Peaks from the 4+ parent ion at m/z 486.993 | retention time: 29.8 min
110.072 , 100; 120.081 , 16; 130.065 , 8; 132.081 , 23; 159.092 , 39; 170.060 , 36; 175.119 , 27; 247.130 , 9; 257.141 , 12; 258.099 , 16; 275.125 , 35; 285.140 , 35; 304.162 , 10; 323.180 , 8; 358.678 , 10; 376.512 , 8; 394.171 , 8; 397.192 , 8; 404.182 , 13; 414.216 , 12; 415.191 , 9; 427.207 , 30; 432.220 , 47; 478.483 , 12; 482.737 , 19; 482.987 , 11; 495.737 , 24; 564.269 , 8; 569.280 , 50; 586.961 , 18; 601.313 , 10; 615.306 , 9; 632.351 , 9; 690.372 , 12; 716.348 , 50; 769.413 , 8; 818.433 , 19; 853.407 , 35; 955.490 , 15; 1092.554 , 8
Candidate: QQRYLQHHHFHQER picked at isotope +1
Match confidence: 90%
Mods: none
Formula: C85H122N32O22
Theoretical neutral mass: 1942.9411 Da
Intensity explained: 60%
Bond coverage: 8 of 13
Protein: GRB2-related adapter protein 2 (GRAP2, O75791)
Protein positions: 219-232
Observed mass: 1943.943 Da (M+1 peak)
Residues the ladder does not order: Q1-Q6
Matched peaks: 110.07 -> immonium H, 120.08 -> immonium F, 175.12 -> y1, 247.13 -> HH-CO internal, 275.13 -> HH internal, 285.14 -> y4²⁺, 304.16 -> y2, 358.68 -> y5²⁺, 376.51 -> y8³⁺, 415.19 -> y3-NH3, 427.21 -> y6²⁺, 432.22 -> y3, 495.74 -> y7²⁺, 564.27 -> y8²⁺, 569.28 -> y4, 716.35 -> y5, 853.41 -> y6

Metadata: The sample was sourced from Homo sapiens. Fragmentation technique: HCD.